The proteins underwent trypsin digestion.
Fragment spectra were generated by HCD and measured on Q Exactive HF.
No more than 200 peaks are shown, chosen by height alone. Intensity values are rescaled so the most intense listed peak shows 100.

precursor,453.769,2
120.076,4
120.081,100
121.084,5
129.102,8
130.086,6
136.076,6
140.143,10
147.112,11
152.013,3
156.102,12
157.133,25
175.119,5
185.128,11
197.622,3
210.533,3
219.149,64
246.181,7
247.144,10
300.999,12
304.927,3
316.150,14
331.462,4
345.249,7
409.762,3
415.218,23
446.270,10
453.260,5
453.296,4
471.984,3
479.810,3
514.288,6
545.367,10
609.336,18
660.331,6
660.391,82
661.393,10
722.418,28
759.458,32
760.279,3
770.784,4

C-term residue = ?
Residue: lysine (K).

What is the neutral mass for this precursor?
905.523 Da = 2 × (m/z − 1.00728).

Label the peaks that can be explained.
m/z 120.081: Imm-F
m/z 121.084: Imm-F iso1
m/z 129.102: y1-H2O
m/z 130.086: y1-NH3
m/z 147.112: y1
m/z 219.149: a2
m/z 246.181: y2
m/z 247.144: b2
m/z 316.150: internal DK(lac)
m/z 345.249: y3
m/z 415.218: internal VDK(lac)
m/z 514.288: internal VDK(lac)V
m/z 545.367: y4
m/z 660.391: y5
m/z 661.393: y5 iso1
m/z 759.458: y6

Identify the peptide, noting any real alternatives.
#1 FVDK(lac)VVK - fairly high